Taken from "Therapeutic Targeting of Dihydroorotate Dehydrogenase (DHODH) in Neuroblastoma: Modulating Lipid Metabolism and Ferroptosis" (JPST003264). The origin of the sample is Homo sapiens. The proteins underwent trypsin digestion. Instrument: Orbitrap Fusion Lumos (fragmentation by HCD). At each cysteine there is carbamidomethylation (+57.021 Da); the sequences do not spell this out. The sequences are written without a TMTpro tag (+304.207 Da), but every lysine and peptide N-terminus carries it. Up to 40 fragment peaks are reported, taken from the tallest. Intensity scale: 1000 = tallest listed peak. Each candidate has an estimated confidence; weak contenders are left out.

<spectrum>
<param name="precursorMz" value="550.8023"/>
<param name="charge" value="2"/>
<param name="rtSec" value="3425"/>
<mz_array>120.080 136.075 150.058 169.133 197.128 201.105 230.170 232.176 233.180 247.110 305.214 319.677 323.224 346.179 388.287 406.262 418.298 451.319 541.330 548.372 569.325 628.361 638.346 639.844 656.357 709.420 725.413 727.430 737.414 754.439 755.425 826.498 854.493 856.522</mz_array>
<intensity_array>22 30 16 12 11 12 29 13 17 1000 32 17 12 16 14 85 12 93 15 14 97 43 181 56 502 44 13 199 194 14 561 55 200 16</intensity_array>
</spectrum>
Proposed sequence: TYSVVPM
Posterior probability: 0.99
Other possibilities: none
Modifications: only the fixed ones
Elemental formula: C44[13C]7H82N8[15N]2O14S
Theoretical neutral mass: 1099.5908 Da
Error: -0.7 ppm
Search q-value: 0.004
Protein: DNA-dependent protein kinase catalytic subunit (PRKDC, P78527)
Location: 3790-3796
Species: Homo sapiens
Neutral mass: 1099.590 Da
Cleavage: one end was not made by the enzyme
Interpreted peaks: 136.075 Y immonium; 150.058 y1; 169.133 internal-VP-CO; 197.128 internal-VP; 247.110 y2; 305.214 whole tag; 346.179 y3; 406.262 b1; 541.330 a2; 569.325 b2; 628.361 a3; 638.346 b3-H2O; 656.357 b3; 727.430 a4; 737.414 b4-H2O; 755.425 b4; 826.498 a5; 854.493 b5